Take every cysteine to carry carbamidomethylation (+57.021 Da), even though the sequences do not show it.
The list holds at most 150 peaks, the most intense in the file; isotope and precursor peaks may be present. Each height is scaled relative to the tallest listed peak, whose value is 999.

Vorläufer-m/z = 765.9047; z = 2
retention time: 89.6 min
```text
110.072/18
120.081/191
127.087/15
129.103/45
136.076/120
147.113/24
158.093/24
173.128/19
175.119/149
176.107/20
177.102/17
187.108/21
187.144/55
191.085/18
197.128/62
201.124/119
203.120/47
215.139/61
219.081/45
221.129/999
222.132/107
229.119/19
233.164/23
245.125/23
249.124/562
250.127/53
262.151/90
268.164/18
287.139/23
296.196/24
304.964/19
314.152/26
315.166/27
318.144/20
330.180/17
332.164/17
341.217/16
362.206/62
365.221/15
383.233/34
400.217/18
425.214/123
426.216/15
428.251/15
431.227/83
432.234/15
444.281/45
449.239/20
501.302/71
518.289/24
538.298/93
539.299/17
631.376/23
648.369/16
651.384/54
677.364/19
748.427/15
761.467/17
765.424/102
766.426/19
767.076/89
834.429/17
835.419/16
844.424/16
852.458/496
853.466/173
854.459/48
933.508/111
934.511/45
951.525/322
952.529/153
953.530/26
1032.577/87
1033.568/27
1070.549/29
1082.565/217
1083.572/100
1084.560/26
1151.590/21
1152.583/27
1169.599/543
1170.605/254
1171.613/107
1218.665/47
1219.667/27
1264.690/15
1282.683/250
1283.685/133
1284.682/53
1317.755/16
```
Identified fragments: y1 175.119; y2 262.151; y3 425.214; y4 538.298; y5 651.384; y7 852.458; y8 951.525; y9 1082.565; y10 1169.599; y11 1282.683; b2 249.124; b3 362.206; b4 449.239; y1-17 158.093; y2-17 245.125; y8-18 933.508; y10-18 1151.590; b4-18 431.227; a2 221.129; int. LS-28 173.128; int. VS 187.108; int. SM-28 191.085; int. LS 201.124; int. SM 219.081; int. LSM-18 314.152; int. SNL 315.166; int. LSM 332.164; int. NLL 341.217; int. SNLL 428.251; immonium F 120.081; immonium Y 136.076; a2 13C 222.132; b2 13C 250.127; y3 13C 426.216; b4-18 13C 432.234; y4 13C 539.299; y7 13C 853.466; y8-18 13C 934.511; y8 13C 952.529; y8 13C2 953.530; y9 13C 1083.572; y10-18 13C 1152.583; y10 13C 1170.605; y10 13C2 1171.613; y11 13C 1283.685; y11 13C2 1284.682
Leading candidate: TFLSMVSNLLYSR (confidence 99%)
Calculated mass: 1529.7912 Da | Precursor mass error: +2.4 ppm | Cleavages seen: 10 of 12 | Protein: Proteasome subunit beta (DPMN_057576, A0A9D4HEI1) | Location: 86-98 | Protein's organism: Dreissena polymorpha | Measured neutral mass: 1529.795 Da | Order not shown by the fragments: T1-F2, S7-N8
Probably co-isolated: ITVSVVGDLFGPSLK/2 at m/z 766.44, with y1 147.113; b2 215.139; y4 444.281; y5 501.302; y6 648.369; y10 1032.577

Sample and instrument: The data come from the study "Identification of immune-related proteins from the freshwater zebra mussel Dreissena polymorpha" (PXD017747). Species: Dreissena polymorpha. Proteolysis was carried out with trypsin. Run on Q Exactive HF.